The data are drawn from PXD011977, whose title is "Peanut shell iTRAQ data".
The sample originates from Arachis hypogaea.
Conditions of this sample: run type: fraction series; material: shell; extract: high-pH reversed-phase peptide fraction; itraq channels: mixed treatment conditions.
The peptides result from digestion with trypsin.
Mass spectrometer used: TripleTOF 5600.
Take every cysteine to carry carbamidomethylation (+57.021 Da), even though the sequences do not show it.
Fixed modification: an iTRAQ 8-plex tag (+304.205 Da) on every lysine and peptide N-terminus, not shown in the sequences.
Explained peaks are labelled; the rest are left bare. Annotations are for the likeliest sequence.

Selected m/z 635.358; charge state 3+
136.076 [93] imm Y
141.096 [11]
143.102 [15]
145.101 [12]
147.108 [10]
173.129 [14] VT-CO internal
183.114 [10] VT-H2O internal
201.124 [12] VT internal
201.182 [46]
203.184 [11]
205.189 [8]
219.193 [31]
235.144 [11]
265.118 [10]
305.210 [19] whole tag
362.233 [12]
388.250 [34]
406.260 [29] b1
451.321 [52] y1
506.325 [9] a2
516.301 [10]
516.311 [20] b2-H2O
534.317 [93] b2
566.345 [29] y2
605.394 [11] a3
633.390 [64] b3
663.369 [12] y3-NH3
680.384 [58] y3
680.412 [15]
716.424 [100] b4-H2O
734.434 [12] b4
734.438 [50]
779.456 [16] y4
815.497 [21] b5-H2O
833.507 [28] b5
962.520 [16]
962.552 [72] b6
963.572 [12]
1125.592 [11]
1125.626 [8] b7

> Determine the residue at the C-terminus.
K (lysine).

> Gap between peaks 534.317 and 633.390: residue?
Spacing 99.073 -> valine (V), residue mass 99.068.

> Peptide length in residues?
Residue count: 11.

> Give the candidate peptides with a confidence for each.
1) TQVTVEYVNDK (0.99)

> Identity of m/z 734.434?
The peak at m/z 734.434 is assigned to b4, which represents the first 4 residues (TQVT), charge 1+.

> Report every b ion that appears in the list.
b1, b2, b3, b4, b5, b6 and b7.

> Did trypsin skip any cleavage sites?
Missed sites: 0.

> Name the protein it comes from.
S-adenosylmethionine synthase (Ahy_A01g000520, A0A445EKE3), residues 172 to 182.